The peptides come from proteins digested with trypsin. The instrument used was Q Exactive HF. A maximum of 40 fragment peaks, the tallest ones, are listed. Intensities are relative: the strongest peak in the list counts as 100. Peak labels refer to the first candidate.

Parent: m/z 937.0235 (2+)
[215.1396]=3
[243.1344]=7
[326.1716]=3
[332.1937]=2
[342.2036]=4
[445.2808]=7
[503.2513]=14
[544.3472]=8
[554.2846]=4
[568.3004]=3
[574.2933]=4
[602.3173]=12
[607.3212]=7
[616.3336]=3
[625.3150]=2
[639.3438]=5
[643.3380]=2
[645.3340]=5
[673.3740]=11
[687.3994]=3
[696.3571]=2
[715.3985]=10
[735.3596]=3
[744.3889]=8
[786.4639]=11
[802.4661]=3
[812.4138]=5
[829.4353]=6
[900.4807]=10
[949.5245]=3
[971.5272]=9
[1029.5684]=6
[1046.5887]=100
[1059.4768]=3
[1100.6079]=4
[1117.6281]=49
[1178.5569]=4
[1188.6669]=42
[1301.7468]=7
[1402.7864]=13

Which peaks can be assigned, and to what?
y(3) at 332.19 | y(4) at 445.28 | y(5) at 544.35 | y(9) at 1046.59 | y(10) at 1117.63 | y(11) at 1188.67 | y(12) at 1301.75 | y(13) at 1402.79 | b(2) at 243.13 | b(3) at 342.20 | y(9)-NH3 at 1029.57 | y(10)-NH3 at 1100.61 | b(5)-H2O at 554.28 | a(2) at 215.14 | PYLE internal at 503.25 | PYLEV internal at 602.32

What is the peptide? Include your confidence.
LEVETLAAPYLEVLNAK 0.99